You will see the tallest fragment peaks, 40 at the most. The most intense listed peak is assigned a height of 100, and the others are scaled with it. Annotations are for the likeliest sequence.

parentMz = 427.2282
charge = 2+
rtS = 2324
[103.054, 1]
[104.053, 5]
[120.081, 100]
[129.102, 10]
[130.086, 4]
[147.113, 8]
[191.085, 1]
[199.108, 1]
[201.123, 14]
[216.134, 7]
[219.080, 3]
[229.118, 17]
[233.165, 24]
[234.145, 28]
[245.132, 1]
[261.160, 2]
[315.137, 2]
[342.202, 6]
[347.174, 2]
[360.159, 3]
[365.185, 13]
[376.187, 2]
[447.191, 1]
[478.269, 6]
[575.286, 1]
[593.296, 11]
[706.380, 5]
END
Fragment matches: 104.053 [immonium M] | 120.081 [immonium F] | 129.102 [y1-H2O] | 130.086 [y1-NH3] | 147.113 [y1] | 191.085 [MS-CO internal] | 201.123 [LD-CO internal] | 216.134 [y2-H2O] | 219.080 [MS internal] | 229.118 [LD internal] | 233.165 [a2] | 234.145 [y2] | 245.132 [LM internal] | 261.160 [b2] | 342.202 [LDL internal] | 347.174 [y3-H2O] | 360.159 [DLM internal] | 365.185 [y3] | 376.187 [b3] | 447.191 [DLMS internal] | 478.269 [y4] | 575.286 [y5-H2O] | 593.296 [y5] | 706.380 [y6]
Top hit: FLDLMSK
Posterior probability: 99%
Close rivals: none
Calculated mass: 852.4415 Da | Precursor mass error: +0.4 ppm | Backbone bonds with an ion: 6 of 6 | Protein: EF-hand domain-containing protein (BVRB_3g055710, A0A0J8CV90) | Precursor neutral mass: 852.442 Da

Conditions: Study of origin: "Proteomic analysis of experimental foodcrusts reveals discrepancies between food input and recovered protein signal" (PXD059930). The protease here was trypsin. The spectra come from Orbitrap Fusion, and fragmentation was by HCD.